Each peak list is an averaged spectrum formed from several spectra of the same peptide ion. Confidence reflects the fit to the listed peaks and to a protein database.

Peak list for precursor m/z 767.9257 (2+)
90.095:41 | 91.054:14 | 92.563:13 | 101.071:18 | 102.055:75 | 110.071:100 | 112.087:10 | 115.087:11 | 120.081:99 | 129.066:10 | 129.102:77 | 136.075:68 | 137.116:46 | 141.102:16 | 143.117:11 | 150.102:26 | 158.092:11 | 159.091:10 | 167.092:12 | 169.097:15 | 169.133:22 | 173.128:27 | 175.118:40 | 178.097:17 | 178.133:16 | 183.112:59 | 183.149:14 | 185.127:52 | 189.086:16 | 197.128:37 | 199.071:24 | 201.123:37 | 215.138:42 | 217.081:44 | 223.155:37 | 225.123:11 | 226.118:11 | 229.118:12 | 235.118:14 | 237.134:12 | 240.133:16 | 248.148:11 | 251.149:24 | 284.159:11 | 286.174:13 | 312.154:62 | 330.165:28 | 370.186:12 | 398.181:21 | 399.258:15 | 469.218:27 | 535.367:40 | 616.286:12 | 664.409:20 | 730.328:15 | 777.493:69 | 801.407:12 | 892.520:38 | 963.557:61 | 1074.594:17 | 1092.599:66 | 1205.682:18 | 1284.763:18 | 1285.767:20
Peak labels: 185.127 -> y1 +R[+10.0083], 286.174 -> y2 +T, 399.258 -> y3 +L, 535.367 -> y4 +K[+8.0142], 664.409 -> y5 +E, 777.493 -> y6 +L, 892.520 -> y7 +D, 963.557 -> y8 +A, 1092.599 -> y9 +E, 1205.682 -> y10 +I, 201.123 -> b2 +IS, 330.165 -> b3 +E, 1074.594 -> y9-H2O, 183.112 -> b2-H2O, 312.154 -> b3-H2O, 173.128 -> a2, 102.055 -> immonium E
Proposed sequence: ISEIEADLEK[+8.0142]LTR[+10.0083]
Confidence: 99%
PTMs: a heavy SILAC label on K10 and a heavy SILAC label on R13
Formula: C53[13C]12H113N11[15N]6O24
Explained intensity: 37%

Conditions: The material is from Escherichia coli. Fragmentation mode: HCD.